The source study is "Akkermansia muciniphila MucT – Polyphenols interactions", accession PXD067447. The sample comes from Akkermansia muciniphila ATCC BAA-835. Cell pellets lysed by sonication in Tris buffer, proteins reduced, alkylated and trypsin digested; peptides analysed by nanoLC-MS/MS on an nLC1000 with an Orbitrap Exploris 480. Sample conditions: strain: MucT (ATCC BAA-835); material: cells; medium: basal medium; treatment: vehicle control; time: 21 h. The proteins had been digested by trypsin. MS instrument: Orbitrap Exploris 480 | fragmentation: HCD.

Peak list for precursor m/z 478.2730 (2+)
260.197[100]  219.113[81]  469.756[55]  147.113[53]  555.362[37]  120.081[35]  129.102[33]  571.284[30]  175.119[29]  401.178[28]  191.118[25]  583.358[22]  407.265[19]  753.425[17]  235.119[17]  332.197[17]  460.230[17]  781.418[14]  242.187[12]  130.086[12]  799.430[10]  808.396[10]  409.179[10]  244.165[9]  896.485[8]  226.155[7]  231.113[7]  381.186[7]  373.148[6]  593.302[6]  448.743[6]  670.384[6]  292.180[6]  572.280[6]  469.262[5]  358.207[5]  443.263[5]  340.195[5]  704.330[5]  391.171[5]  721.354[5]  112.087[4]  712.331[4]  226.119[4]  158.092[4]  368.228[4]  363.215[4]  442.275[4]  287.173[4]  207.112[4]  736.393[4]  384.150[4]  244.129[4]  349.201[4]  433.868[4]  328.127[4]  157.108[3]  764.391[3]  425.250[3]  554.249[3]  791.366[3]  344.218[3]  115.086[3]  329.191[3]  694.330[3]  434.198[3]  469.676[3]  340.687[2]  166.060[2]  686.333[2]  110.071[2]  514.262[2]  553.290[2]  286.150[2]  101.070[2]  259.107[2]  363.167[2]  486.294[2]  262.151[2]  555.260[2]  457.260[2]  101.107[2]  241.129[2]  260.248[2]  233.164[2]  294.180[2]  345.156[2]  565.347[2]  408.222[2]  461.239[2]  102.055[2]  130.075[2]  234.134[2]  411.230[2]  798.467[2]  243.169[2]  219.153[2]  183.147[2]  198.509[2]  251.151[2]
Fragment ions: 102.055: imm(E), 112.087: imm(R-NH3), 157.108: y1-H2O, 158.092: y1-NH3, 175.119: y1, 286.150: b2, 368.228: y3-NH3, 384.150: b3-NH3, 401.178: b3, 425.250: y4-NH3, 442.275: y4, 469.262: prec-H2O^2, 469.756: prec-NH3^2, 514.262: b4, 555.362: y5, 571.284: b5, 670.384: y6, 753.425: a7, 764.391: b7-NH3, 781.418: b7, 799.430: y7
Proposed peptide: REDLGPIR - high, 90%
Modified residues: none
Elemental formula: C40H70N14O13
Intensity explained: 28%
Bonds covered: 6 of 7
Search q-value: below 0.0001
Species: Akkermansia muciniphila